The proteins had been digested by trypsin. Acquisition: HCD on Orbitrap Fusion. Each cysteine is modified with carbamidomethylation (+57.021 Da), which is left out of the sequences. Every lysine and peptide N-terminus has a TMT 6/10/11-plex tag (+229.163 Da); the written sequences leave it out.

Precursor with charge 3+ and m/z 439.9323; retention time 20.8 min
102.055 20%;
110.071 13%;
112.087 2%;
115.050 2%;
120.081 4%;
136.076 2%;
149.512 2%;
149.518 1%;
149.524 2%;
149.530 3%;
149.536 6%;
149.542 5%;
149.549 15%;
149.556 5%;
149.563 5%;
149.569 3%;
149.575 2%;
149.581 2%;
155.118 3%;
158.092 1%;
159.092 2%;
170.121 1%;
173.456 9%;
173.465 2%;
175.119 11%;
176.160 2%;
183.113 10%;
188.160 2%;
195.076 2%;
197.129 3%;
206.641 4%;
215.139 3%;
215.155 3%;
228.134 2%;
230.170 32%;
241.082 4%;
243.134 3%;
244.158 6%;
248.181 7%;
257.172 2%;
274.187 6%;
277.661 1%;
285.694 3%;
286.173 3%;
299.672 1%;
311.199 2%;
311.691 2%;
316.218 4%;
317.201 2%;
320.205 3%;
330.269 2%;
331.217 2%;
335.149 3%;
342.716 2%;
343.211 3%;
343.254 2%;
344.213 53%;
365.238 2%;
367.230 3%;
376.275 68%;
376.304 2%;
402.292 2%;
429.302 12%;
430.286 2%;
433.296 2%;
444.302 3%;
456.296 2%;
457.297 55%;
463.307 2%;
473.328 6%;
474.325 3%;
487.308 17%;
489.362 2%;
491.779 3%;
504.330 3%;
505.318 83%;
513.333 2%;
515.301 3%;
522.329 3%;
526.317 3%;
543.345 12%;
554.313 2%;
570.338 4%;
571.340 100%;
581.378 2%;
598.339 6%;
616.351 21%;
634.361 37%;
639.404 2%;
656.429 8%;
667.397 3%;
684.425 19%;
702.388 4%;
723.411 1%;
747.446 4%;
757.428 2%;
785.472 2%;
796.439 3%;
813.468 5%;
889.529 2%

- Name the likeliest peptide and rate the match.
  NLNLEEK (confidence 99%)

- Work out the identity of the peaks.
  imm. E	102.055
LE-CO internal	215.139
LN internal	228.134
whole tag	230.170
LE internal	243.134
y2-H2O++	244.158
a1	316.218
b1	344.213
y1	376.275
a2	429.302
b2	457.297
y2-H2O	487.308
y2	505.318
a3	543.345
b3-NH3	554.313
b3	571.340
y3-H2O	616.351
y3	634.361
a4	656.429
b4-NH3	667.397
b4	684.425
y4	747.446
a5	785.472
b5-NH3	796.439
b5	813.468

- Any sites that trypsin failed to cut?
  Zero missed sites.

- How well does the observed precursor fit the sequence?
  Expected m/z 439.9308; deviation +3.4 ppm.